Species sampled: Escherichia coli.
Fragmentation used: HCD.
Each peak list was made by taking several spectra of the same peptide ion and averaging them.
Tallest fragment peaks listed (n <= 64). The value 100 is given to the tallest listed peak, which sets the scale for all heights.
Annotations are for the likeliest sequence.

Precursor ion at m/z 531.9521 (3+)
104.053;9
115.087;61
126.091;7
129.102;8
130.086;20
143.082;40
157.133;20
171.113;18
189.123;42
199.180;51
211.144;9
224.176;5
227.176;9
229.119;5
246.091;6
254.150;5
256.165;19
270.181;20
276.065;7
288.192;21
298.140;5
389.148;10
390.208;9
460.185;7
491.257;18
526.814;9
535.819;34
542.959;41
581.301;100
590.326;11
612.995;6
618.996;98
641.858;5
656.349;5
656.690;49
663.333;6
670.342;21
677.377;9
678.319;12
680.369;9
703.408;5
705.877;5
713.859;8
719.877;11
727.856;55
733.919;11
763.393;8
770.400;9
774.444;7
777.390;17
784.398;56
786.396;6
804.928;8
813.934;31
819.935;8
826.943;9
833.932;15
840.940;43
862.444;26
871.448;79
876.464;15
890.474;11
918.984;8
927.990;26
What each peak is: 390.208 [y4+], 491.257 [y5+ +T], 590.326 [y6+ +V], 703.408 [y7+ +L], 774.444 [y8+ +A], 246.091 [b2+ +MN], 104.053 [Imm-M]
Call: MNFEGKIALVTGASR (confidence 0.90)
PTMs: none; Formula: C69H116N20O21S; Species: Escherichia coli; Stretches of unproven order: M1-N2, F3-I7, G12-R15